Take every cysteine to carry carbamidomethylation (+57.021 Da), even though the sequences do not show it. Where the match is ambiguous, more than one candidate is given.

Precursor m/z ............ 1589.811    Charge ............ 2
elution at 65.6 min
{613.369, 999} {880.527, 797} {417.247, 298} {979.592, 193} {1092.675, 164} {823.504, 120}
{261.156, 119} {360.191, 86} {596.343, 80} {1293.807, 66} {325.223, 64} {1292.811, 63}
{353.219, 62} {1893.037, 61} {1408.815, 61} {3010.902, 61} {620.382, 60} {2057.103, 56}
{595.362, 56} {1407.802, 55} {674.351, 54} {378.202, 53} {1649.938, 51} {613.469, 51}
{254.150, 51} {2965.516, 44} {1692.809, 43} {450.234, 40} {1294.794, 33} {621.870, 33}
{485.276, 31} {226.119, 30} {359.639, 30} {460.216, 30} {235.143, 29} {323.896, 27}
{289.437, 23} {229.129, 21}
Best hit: LTYVGSATSDQYDQELDSLLVGPIPVGVNK
Confidence: very likely
Could also be: nothing close
Molecular formula: C141H224N34O49 | Theoretical neutral mass: 3177.6081 Da | Bond coverage: 12 of 29 | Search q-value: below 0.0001 | Source protein: Histone chaperone ASF1 (ASF1, Q4IR08) | Position in protein: 42-71 | Taxon: Gibberella zeae | Order not fixed by the main ion series: L1-Y3, V4-Y12, D13-Q14, E15-L16, S18-L19, P23-I24, P25-V26, G27-V28, N29-K30
Matched peaks: 254.150 -> VGP internal, 261.156 -> y2, 353.219 -> PVGV internal, 360.191 -> b3-H2O, 378.202 -> b3, 417.247 -> y4, 596.343 -> y6-NH3, 613.369 -> y6, 674.351 -> b7-H2O, 823.504 -> y8, 880.527 -> y9, 979.592 -> y10, 1092.675 -> y11, 1292.811 -> y13, 1293.807 -> y13 iso1, 1407.802 -> y14, 1408.815 -> y14 iso1, 1649.938 -> y16, 1893.037 -> y18

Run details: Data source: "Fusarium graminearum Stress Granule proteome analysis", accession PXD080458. Organism(s): Fusarium graminearum. Sample details: extract: stress granule-enriched fraction. Protein cleavage by trypsin. Instrument used: Q Exactive.